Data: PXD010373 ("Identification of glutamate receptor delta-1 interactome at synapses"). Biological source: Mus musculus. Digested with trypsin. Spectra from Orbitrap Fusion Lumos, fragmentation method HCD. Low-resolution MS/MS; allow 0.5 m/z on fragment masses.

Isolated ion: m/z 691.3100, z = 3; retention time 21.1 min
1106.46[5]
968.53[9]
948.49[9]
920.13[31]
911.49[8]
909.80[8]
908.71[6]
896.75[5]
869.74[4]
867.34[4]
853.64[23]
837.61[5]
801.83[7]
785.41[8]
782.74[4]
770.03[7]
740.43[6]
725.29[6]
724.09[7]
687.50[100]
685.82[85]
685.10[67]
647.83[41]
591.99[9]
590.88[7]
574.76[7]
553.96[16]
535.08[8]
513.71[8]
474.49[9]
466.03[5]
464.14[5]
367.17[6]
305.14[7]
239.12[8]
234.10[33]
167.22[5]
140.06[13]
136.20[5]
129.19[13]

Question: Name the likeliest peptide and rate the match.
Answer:
  HTQPMEQNGTYLHEGDSK | 99%

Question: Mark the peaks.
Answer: 234.10 -> y(2); 535.08 -> y(5); 785.41 -> y(7); 948.49 -> y(8); 239.12 -> b(2); 367.17 -> b(3); 464.14 -> b(4); 920.13 -> b(16)++; 129.19 -> y(1)-H2O; 553.96 -> y(10)++ or b(10)-H2O++; 853.64 -> y(15)++ or b(15)-H2O++; 685.10 -> precursor-H2O+++; 136.20 -> imm Y